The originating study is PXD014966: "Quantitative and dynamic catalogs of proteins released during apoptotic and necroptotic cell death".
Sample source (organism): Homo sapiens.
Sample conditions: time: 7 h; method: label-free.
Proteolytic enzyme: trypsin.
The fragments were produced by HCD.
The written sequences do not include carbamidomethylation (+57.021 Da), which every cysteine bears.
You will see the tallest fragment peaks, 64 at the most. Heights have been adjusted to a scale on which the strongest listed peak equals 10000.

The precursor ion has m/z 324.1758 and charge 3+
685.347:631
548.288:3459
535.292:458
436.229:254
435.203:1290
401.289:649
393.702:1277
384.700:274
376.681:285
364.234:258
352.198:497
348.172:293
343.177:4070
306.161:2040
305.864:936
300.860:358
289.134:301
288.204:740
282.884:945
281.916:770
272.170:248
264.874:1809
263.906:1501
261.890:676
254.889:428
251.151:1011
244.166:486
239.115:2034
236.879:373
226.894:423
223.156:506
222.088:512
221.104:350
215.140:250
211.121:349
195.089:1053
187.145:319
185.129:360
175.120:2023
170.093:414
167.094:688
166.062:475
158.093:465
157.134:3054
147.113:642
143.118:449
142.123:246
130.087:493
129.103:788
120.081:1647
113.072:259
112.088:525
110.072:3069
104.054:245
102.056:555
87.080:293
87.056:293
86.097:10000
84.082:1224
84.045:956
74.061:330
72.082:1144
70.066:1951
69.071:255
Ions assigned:
y1: 175.120
y2: 306.161
y3: 435.203
y4: 548.288
y5: 685.347
y5^2: 343.177
y6^2: 393.702
b2: 185.129
y1-NH3: 158.093
y2-NH3: 289.134
y6-H2O^2: 384.700
a2: 157.134
int(LT-CO): 187.145
int(TH-CO): 211.121
int(LT): 215.140
int(TH-H2O): 221.104
int(HL-CO): 223.156
int(TH): 239.115
int(HL): 251.151
int(LTH): 352.198
immonium T: 74.061
immonium E-H2O: 84.045
immonium L/I: 86.097
immonium E: 102.056
immonium M: 104.054
immonium H: 110.072
immonium R-NH3: 112.088
Rank 1: ALTHLEMR (very high)
Calculated mass: 969.5066 Da
Bond coverage: 6 of 7
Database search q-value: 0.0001
Protein: Metastasis-associated protein MTA2 (MTA2, O94776)
Species: Homo sapiens
Measured neutral mass: 969.506 Da